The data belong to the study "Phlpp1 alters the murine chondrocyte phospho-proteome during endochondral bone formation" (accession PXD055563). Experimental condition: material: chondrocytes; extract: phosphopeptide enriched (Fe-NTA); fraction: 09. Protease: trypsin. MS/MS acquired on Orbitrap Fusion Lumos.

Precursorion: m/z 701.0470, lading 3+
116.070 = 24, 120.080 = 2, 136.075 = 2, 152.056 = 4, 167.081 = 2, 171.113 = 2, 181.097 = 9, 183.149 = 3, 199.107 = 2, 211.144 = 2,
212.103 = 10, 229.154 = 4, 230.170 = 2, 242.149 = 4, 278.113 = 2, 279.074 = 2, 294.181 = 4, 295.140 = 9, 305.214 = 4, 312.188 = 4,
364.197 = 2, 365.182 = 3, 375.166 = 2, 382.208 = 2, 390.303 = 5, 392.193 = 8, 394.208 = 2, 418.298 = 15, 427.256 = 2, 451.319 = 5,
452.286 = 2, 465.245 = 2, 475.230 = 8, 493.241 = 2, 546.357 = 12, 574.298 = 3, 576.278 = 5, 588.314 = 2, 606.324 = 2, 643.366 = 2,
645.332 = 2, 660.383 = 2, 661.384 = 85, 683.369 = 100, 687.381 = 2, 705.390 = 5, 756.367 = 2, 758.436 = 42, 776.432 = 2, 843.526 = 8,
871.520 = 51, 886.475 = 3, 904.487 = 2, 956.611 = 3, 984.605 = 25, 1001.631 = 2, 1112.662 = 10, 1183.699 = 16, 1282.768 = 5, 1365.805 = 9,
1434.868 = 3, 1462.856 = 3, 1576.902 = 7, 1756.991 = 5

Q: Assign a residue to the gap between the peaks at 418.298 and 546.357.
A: The two peaks differ by 128.059; this matches glutamine (Q), residue mass 128.059.

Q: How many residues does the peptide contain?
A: It contains 16 residues.

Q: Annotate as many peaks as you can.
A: y1 (116.070), y2 (229.154), y4 (427.256), b1 (418.298), b2 (546.357), b3 (661.384), b4 (758.436), b5 (871.520), b6 (984.605), b7 (1112.662), b8 (1183.699), b9 (1282.768), y2-H2O (211.144), y3-H2O (312.188), b3-H2O (643.366), b10-H3PO4 (1365.805), b11-H3PO4 (1462.856), b12-H3PO4 (1576.902), a1 (390.303), a5 (843.526), a6 (956.611), int(AV) (171.113), int(PT-H2O) (181.097), int(PT) (199.107), int(PN) (212.103), int(LQ) (242.149), int(T(ph)P) (279.074), int(PLLQ) (452.286), intact tag (305.214)

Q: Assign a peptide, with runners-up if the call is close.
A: (tmtpro)-IQDPLLQAVT(ph)PNPTLP (confidence 99%)

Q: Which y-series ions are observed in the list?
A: y1, y2 and y4.

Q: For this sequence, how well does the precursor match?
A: Theoretical m/z 701.0470; mass error 0.0 ppm.